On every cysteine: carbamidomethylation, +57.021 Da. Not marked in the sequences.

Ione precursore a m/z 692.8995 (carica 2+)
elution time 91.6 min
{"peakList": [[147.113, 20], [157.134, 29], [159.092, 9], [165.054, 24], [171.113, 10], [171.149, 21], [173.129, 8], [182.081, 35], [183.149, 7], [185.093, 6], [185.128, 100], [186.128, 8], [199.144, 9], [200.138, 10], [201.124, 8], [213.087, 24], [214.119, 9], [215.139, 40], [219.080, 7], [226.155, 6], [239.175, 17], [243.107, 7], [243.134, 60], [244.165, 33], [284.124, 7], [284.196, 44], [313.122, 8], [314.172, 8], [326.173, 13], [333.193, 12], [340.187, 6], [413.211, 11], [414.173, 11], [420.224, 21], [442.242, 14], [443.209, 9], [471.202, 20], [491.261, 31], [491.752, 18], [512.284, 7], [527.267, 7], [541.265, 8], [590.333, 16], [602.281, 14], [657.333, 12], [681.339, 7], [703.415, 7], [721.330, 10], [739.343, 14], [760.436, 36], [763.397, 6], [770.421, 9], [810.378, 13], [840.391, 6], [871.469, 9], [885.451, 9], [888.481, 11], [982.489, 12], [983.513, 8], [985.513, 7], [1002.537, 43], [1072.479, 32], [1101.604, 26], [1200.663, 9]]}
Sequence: IAVVNQGLVASWK
Chance of being right: 0.99
Modifications: none
Elemental formula: C64H105N17O17
Calculated mass: 1383.7874 Da
Mass error: -2.2 ppm
Bond coverage: 10 of 12
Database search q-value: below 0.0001
From protein: DUF4198 domain-containing protein (Rmet_5638, Q1LBH9)
Location: 108-120
Taxon: Cupriavidus metallidurans
Precursor neutral mass: 1383.784 Da
Order taken from the database: I1-A2, N5-Q6
Assigned peaks: y1 147.11, a2 157.13, imm W 159.09, b2 185.13, b3 284.20, y2 333.19, y3 420.22, y4 491.26, y5 590.33, y6 703.42, y7 760.44, y8-17 871.47, y9-17 985.51, y9 1002.54, y10 1101.60, y11 1200.66

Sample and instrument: Organism of origin: Cupriavidus metallidurans CH34. Sample conditions: medium: Tris-buffered mineral salt medium with sodium gluconate. Enzymatic digestion was performed using trypsin. MS instrument: Orbitrap Exploris 480 | fragmentation: HCD.